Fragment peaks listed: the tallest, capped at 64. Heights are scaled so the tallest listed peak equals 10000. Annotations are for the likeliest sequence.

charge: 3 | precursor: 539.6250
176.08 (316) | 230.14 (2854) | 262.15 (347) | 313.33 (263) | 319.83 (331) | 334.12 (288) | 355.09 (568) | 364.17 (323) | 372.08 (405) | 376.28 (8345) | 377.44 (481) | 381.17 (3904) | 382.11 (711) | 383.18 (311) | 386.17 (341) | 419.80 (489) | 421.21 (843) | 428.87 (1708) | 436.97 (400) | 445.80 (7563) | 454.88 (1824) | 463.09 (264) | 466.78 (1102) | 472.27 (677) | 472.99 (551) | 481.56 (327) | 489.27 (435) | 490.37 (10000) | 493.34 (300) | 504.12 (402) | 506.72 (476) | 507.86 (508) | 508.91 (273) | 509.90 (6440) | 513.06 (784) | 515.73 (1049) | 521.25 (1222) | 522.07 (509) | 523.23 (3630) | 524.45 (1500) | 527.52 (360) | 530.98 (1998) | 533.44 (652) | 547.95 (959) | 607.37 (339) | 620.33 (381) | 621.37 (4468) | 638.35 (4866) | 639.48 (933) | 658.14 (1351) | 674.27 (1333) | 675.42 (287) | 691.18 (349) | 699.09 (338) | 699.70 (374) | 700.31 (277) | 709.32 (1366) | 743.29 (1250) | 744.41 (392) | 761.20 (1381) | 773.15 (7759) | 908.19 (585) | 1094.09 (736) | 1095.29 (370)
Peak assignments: y2++ = 262.15; y4++ = 355.09; b5-H2O++ = 372.08; y1 = 376.28; y1 iso1 = 377.44; b5++ = 381.17; y5++ = 428.87; b6-H2O++ = 445.80; b6++ = 454.88; y6++ = 472.27; b7++ = 490.37; y2 = 523.23; b8++ = 547.95; y3-H2O = 620.33; b9++ = 621.37; y3 = 638.35; y3 iso1 = 639.48; b4 = 674.27; b4 iso1 = 675.42; y4 = 709.32; b5-H2O = 743.29; b5-H2O iso1 = 744.41; b5 = 761.20
Call: [TMT6plex]-SDEISFADFK[TMT6plex] - 0.99
Molecular formula: C68[13C]8H115N13[15N]2O23 | Intensity explained: 59% | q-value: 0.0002 | Source protein: Rab3 GTPase-activating protein catalytic subunit (RAB3GAP1, Q15042) | Protein positions: 62-71 | Residues the ladder does not order: S1-I4

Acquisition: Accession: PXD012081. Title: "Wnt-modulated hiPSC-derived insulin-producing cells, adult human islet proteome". Sampled organism(s): Homo sapiens. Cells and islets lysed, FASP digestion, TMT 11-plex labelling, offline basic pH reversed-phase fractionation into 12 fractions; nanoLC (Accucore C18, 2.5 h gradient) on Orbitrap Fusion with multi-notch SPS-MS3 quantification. The sample: run type: fraction series; material: hiPSC-derived pancreatic endocrine cells and adult pancreatic islets (mixed in TMT pool); extract: basic pH reversed-phase peptide fraction. Proteins were proteolysed with trypsin. The instrument was Orbitrap Fusion, and the fragmentation method was CID. The fragment scans are low resolution (about ±0.5 m/z).